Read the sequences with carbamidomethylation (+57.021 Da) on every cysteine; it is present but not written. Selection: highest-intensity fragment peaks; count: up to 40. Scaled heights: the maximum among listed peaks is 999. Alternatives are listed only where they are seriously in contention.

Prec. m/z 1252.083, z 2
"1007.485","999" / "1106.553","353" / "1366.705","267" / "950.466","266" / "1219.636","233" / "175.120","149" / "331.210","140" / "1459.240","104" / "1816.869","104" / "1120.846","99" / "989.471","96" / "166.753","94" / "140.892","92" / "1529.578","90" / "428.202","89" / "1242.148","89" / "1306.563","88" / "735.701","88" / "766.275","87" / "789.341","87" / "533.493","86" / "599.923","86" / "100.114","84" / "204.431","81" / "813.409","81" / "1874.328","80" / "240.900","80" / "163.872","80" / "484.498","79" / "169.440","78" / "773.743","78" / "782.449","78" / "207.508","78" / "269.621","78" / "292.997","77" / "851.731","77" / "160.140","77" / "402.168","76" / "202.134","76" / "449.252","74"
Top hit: VTGDEWGDNYFLVGPYTEQ(deam)GVR
Reliability: 90%
Monoisotopic mass: 2502.1339 Da; Bond coverage: 7 of 21; Organism: Homo sapiens
Ions assigned:
* 175.120 = y1
* 331.210 = y3
* 813.409 = y14-H2O 2+
* 950.466 = y8
* 989.471 = y9-H2O
* 1007.485 = y9
* 1106.553 = y10
* 1219.636 = y11
* 1366.705 = y12

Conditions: Sample origin: Homo sapiens. Conditions of this sample: clinical group: histologically normal; time: adult; material: heart; extract: basic reversed-phase peptide fractionation; method: basic reversed-phase fractionation, LTQ Orbitrap Velos; fraction: 26. The protein sample was treated with trypsin for digestion. Peptides were fragmented with HCD.